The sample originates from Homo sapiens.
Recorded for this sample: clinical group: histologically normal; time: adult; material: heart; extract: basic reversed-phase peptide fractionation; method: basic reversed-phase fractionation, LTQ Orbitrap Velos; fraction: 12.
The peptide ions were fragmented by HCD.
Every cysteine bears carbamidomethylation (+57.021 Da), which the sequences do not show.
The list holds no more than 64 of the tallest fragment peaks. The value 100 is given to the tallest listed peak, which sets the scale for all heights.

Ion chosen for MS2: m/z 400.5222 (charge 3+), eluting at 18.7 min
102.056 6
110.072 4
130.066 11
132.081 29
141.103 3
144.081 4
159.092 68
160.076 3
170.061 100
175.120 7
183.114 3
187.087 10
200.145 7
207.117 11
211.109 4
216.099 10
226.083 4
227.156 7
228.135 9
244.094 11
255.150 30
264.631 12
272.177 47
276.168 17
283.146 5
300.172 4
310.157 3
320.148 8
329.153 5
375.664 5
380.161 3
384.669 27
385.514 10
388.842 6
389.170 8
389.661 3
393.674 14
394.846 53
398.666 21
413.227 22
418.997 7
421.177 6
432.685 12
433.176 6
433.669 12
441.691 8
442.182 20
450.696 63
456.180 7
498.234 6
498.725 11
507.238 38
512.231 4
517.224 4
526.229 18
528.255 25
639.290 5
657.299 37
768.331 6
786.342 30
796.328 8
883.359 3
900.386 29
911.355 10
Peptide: WINEEDHTR
Assignment confidence: 0.99
Monoisotopic mass: 1198.5367 Da; Precursor error: +6.7 ppm; Intensity explained: 65%; Backbone bonds with an ion: 8 of 8; Protein match: Creatine kinase S-type, mitochondrial (CKMT2, P17540); Protein positions: 262-270; Neutral mass: 1198.545 Da
Assignments:
- immonium E, 102.06
- immonium H, 110.07
- immonium W, 159.09
- y1, 175.12
- y3^2+, 207.12
- internal-NE-28, 216.10
- internal-NE-18, 226.08
- internal-IN, 228.14
- internal-NE, 244.09
- y4^2+, 264.63
- a2, 272.18
- y2, 276.17
- b2, 300.17
- y5-18^2+, 320.15
- y5^2+, 329.15
- y6-18^2+, 384.67
- y6^2+, 393.67
- precursor-17^3+, 394.85
- y3, 413.23
- y7-18^2+, 441.69
- y7-17^2+, 442.18
- y7^2+, 450.70
- y8-18^2+, 498.23
- y8-17^2+, 498.73
- y8^2+, 507.24
- b4-17, 526.23
- y4, 528.26
- y5-18, 639.29
- y5, 657.30
- y6-18, 768.33
- y6, 786.34
- y7-17, 883.36
- y7, 900.39